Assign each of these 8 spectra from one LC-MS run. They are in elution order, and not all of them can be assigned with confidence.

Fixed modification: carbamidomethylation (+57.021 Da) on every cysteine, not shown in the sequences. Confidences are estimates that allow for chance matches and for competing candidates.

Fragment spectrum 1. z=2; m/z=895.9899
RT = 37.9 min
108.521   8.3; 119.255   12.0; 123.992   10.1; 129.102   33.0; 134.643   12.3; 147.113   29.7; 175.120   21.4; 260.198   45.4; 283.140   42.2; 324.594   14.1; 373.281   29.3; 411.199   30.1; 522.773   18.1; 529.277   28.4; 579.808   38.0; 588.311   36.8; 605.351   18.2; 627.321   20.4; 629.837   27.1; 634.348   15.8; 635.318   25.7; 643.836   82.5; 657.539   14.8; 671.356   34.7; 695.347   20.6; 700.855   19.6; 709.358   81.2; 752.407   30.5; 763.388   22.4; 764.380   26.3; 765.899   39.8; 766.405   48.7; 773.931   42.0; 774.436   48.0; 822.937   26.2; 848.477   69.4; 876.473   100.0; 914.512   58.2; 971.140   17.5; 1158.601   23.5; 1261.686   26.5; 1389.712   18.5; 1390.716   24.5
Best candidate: KDERPHLPGQQMILK via the M+1 peak
Assignment confidence: 99%
Backbone bonds with an ion: 9 of 14; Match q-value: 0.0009; Observed mass: 1789.965 Da (M+1 peak)
Fragment ions:
147.113  y1
260.198  y2
373.281  y3
914.512  y8
773.931  y13++
529.277  b4
763.388  b6
876.473  b7
1158.601  b10
579.808  b10++
643.836  b11++
709.358  b12++
765.899  b13++
129.102  y1-H2O
822.937  y14-NH3++
635.318  b11-NH3++
848.477  a7
283.140  PGQ internal
411.199  PGQQ internal
766.405  b13++ M+1
774.436  y13++ M+1

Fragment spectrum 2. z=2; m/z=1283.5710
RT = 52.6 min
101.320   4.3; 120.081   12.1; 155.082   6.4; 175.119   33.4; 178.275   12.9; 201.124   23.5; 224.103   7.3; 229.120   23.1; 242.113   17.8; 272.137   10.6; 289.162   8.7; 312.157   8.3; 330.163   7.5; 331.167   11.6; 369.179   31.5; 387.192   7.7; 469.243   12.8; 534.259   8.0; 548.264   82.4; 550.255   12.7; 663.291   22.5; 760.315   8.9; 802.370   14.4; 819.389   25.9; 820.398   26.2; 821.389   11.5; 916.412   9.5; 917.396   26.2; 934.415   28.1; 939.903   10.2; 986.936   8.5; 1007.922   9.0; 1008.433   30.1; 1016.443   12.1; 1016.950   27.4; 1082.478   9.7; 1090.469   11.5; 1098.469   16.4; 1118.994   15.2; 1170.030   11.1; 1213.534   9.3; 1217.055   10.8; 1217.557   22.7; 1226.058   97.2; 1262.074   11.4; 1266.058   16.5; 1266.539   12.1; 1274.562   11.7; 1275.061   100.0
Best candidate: DLTGFPGSLNQQEEDDRDCVNR via the M+1 peak
Assignment confidence: 55%
Alternative assignments: DLTGFPGSLNQQ[+0.9840]EEDDRDCVNR, probability 10%; DLTGFPGSLNQ[+0.9840]QEEDDRDCVNR, probability 10%; DLTGFPGSLN[+0.9840]QQEEDDRDCVNR, probability 10%
Deamidation and a 13C precursor both add about 1 Da.
Observed mass: 2565.127 Da (M+1 peak)
Fragment ions, assuming the first:
175.119  y1
289.162  y2
548.264  y4
663.291  y5
819.389  y6
934.415  y7
1016.443  y17++
229.120  b2
330.163  b3
387.192  b4
534.259  b5
272.137  y2-NH3
802.370  y6-NH3
916.412  y7-H2O
917.396  y7-NH3
1007.922  y17-NH3++
1217.055  y21-NH3++
312.157  b3-H2O
369.179  b4-H2O
201.124  a2
1274.562  precursor-NH3++
155.082  PG internal
224.103  PGS-H2O internal
242.113  PGS internal
469.243  PGSLN internal
120.081  imm. F
820.398  y6 M+1
1016.950  y17++ M+1
1217.557  y21-NH3++ M+1
1275.061  precursor-NH3++ M+1

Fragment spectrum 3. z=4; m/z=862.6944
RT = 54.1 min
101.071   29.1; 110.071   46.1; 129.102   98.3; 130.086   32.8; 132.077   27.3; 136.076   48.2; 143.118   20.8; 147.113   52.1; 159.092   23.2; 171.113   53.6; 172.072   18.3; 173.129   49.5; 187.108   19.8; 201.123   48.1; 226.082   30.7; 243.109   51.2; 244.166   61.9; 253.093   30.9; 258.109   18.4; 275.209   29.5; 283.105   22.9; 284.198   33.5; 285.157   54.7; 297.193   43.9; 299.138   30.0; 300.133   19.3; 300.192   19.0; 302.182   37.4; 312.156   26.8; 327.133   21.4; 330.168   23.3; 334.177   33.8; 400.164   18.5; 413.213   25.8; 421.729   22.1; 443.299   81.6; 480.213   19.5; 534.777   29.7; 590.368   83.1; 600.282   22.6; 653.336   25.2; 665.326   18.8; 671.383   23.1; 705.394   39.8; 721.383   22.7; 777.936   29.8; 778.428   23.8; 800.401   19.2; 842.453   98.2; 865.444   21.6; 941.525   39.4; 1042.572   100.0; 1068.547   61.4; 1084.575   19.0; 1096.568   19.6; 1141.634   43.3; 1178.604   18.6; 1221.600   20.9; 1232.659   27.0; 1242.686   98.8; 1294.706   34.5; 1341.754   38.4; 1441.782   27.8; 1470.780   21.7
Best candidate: LGNQETVVLEAHDLNQNTEVTVTVHDFPAKK via the M+1 peak
Assignment confidence: 95%
Backbone bonds with an ion: 15 of 30; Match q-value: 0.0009; Observed mass: 3446.748 Da (M+1 peak)
Fragment ions:
147.113  y1
275.209  y2
443.299  y4
590.368  y5
705.394  y6
842.453  y7
421.729  y7++
941.525  y8
1042.572  y9
1141.634  y10
1242.686  y11
1341.754  y12
671.383  y12++
1470.780  y13
171.113  b2
285.157  b3
413.213  b4
129.102  y1-H2O
130.086  y1-NH3
143.118  a2
172.072  GN internal
173.129  TV-CO internal
201.123  TV internal
243.109  NQ internal
253.093  HD internal
258.109  QE internal
297.193  PAK internal
300.133  GNQ internal
300.192  TVV internal
312.156  ETV-H2O internal
330.168  ETV internal
400.164  HDF internal
101.071  imm. Q
110.071  imm. H

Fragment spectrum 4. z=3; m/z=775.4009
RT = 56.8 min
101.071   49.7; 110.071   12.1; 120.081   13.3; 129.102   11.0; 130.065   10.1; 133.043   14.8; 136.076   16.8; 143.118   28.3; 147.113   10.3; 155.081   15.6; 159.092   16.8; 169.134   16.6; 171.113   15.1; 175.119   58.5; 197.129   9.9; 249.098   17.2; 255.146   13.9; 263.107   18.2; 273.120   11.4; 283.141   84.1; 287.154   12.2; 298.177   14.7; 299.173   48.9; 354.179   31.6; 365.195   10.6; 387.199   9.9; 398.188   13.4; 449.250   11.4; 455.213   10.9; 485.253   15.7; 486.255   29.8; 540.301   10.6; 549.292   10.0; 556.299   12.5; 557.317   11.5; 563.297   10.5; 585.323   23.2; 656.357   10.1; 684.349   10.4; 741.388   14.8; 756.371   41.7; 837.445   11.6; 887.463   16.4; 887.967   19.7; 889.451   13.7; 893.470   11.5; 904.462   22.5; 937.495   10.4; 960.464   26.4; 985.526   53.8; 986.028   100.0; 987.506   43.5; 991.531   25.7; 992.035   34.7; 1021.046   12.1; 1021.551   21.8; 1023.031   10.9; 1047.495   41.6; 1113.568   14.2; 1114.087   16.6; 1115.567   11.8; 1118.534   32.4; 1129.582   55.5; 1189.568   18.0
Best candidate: QHVVYGPWNLPQSGFSHLTR via the M+1 peak
Assignment confidence: 40%
Observed mass: 2323.181 Da (M+1 peak)
Fragment ions:
175.119  y1
904.462  y8
1129.582  y10
365.195  b3
684.349  b6
255.146  y4-NH3++
249.098  b2-NH3
101.071  a1
656.357  a6
273.120  QSG internal
485.253  FSHL internal
110.071  imm. H
120.081  imm. F
136.076  imm. Y
159.092  imm. W

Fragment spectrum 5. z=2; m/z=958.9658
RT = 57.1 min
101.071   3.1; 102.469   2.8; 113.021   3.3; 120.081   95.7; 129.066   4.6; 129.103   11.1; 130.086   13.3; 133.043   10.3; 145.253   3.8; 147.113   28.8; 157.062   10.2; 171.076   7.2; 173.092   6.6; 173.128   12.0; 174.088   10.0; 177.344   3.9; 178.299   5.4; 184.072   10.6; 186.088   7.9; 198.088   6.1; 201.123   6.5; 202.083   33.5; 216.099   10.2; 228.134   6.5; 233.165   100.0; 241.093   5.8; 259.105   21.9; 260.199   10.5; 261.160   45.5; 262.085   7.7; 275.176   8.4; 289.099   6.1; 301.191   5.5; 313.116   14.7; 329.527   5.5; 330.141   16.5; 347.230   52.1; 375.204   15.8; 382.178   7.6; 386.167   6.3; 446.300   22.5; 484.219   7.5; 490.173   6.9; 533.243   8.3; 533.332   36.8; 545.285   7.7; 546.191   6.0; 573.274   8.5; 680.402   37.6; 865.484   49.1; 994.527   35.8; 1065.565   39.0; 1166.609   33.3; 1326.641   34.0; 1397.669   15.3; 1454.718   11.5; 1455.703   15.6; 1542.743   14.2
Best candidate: FLNSGACTAEGQFSVSIK via the M+1 peak
Assignment confidence: 99%
Backbone bonds with an ion: 15 of 17; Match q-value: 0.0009; Observed mass: 1915.917 Da (M+1 peak)
Fragment ions:
147.113  y1
260.199  y2
347.230  y3
446.300  y4
533.332  y5
680.402  y6
865.484  y8
994.527  y9
1065.565  y10
1166.609  y11
1326.641  y12
1397.669  y13
1454.718  y14
261.160  b2
375.204  b3
129.103  y1-H2O
130.086  y1-NH3
573.274  b6-NH3
233.165  a2
129.066  GA internal
173.092  TA internal
173.128  SI-CO internal
174.088  NS-CO internal
184.072  NS-H2O internal
186.088  GQ internal
198.088  SGA-H2O internal
201.123  SI internal
202.083  NS internal
216.099  SGA internal
228.134  LN internal
241.093  NSG-H2O internal
259.105  NSG internal
262.085  CT internal
289.099  GAC internal
330.141  NSGA internal
386.167  AEGQ internal
101.071  imm. Q
120.081  imm. F
133.043  imm. C(cam)

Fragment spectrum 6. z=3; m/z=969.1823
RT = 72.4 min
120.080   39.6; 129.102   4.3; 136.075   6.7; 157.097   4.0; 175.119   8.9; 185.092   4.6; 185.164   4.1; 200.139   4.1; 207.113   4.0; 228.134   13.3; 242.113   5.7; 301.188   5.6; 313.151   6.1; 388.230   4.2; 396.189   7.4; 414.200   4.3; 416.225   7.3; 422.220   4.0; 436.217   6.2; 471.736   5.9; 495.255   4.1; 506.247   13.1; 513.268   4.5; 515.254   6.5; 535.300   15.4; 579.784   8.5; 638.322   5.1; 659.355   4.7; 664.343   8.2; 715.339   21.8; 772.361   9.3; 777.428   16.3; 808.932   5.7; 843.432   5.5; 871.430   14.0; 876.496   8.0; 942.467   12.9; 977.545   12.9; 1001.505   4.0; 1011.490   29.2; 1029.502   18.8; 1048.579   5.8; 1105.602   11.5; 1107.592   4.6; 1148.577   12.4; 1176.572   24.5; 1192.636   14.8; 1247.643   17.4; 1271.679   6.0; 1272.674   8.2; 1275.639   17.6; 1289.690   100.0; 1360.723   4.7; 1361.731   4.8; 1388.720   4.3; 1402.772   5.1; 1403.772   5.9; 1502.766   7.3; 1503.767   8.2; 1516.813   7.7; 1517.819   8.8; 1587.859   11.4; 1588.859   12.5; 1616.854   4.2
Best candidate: SATRPSDGVASFVINLPSGATVLEFNVR via the M+1 peak
Assignment confidence: 99%
Backbone bonds with an ion: 21 of 27; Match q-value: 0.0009; Observed mass: 2904.525 Da (M+1 peak)
Fragment ions:
175.119  y1
388.230  y3
535.300  y4
664.343  y5
777.428  y6
876.496  y7
977.545  y8
1048.579  y9
1105.602  y10
1192.636  y11
1289.690  y12
1402.772  y13
1516.813  y14
416.225  b4
715.339  b7
772.361  b8
871.430  b9
436.217  b9++
942.467  b10
471.736  b10++
1029.502  b11
515.254  b11++
1176.572  b12
1275.639  b13
638.322  b13++
1388.720  b14
1502.766  b15
1271.679  y12-H2O
242.113  b3-H2O
1011.490  b11-H2O
506.247  b11-H2O++
579.784  b12-H2O++
843.432  a9
1001.505  a11
1148.577  a12
1247.643  a13
1360.723  a14
129.102  GV-CO internal
157.097  GV internal
185.092  PS internal
200.139  IN-CO internal
228.134  IN internal
313.151  PSGA internal
414.200  PSGAT internal
513.268  PSGATV internal
120.080  imm. F
1272.674  y12-H2O M+1
1361.731  a14 M+1
1403.772  y13 M+1
1503.767  b15 M+1
1517.819  y14 M+1

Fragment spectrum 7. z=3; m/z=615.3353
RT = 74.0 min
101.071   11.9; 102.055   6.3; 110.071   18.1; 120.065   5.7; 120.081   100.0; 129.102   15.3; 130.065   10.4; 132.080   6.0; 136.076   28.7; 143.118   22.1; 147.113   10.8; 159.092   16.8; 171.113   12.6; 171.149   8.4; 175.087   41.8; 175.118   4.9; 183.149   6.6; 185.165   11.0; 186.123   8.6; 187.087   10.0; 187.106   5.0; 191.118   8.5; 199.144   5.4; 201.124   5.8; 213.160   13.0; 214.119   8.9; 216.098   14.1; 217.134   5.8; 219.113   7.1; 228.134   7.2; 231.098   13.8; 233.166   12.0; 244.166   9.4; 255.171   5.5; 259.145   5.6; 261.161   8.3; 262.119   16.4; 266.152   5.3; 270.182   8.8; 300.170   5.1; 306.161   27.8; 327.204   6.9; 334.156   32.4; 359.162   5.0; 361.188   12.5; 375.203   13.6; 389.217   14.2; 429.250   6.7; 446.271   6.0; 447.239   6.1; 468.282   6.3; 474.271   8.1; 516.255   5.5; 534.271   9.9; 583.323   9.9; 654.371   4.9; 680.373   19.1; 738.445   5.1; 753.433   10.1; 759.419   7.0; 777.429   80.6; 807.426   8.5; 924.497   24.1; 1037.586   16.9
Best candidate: FWLFNVLFPPHTTPK
Assignment confidence: 99%
Precursor mass error: +1.1 ppm; Backbone bonds with an ion: 9 of 14; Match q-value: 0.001; Observed mass: 1842.984 Da; Peptide ends: one end was not made by the enzyme
Fragment ions:
147.113  y1
244.166  y2
583.323  y5
680.373  y6
777.429  y7
389.217  y7++
924.497  y8
1037.586  y9
334.156  b2
447.239  b3
807.426  b6
129.102  y1-H2O
327.204  y3-H2O
759.419  y7-H2O
306.161  a2
185.165  VL-CO internal
186.123  NV-CO internal
213.160  VL internal
214.119  NV internal
233.166  LF-CO internal
261.161  LF internal
262.119  FN internal
300.170  WL internal
361.188  FNV internal
375.203  LFN internal
474.271  LFNV internal
534.271  PPHTT internal
110.071  imm. H
120.081  imm. F
159.092  imm. W

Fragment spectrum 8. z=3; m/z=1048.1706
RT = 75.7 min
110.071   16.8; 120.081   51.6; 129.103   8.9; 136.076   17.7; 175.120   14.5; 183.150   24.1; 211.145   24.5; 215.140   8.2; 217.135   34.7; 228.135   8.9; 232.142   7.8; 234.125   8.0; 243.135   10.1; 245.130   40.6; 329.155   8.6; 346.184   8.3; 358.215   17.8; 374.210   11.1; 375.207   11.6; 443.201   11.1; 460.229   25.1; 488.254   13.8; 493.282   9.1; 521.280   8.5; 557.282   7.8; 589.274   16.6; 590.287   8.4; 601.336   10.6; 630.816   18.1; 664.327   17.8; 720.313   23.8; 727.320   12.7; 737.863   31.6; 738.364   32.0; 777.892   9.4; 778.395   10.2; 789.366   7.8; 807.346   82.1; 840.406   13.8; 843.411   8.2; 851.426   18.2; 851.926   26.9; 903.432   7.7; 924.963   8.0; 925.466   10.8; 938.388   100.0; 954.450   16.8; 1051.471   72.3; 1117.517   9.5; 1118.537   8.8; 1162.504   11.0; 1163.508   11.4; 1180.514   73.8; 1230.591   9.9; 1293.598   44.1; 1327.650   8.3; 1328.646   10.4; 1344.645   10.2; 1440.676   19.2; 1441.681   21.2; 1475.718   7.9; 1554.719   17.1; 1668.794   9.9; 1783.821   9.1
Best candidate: FPLYNLGFGHNVDLNFLEIMSMENNGR via the M+1 peak
Assignment confidence: 99%
Backbone bonds with an ion: 18 of 26; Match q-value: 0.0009; Observed mass: 3141.490 Da (M+1 peak)
Fragment ions:
175.120  y1
232.142  y2
346.184  y3
460.229  y4
589.274  y5
720.313  y6
807.346  y7
938.388  y8
1051.471  y9
1180.514  y10
1293.598  y11
1440.676  y12
1554.719  y13
245.130  b2
358.215  b3
521.280  b4
630.816  b11++
737.863  b13++
851.426  b15++
924.963  b16++
329.155  y3-NH3
443.201  y4-NH3
1162.504  y10-H2O
217.135  a2
493.282  a4
183.150  PL-CO internal
211.145  PL internal
215.140  LE-CO internal
228.135  NL internal
243.135  LE internal
374.210  PLY internal
375.207  LNF internal
488.254  PLYN internal
601.336  PLYNL internal
110.071  imm. H
120.081  imm. F
136.076  imm. Y
738.364  b13++ M+1
851.926  b15++ M+1
925.466  b16++ M+1
1163.508  y10-H2O M+1
1441.681  y12 M+1

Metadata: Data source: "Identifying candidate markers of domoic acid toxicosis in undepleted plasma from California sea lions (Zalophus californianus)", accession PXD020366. Sample: Zalophus californianus. Digestion protease: trypsin. Analysis was carried out on Orbitrap Fusion Lumos.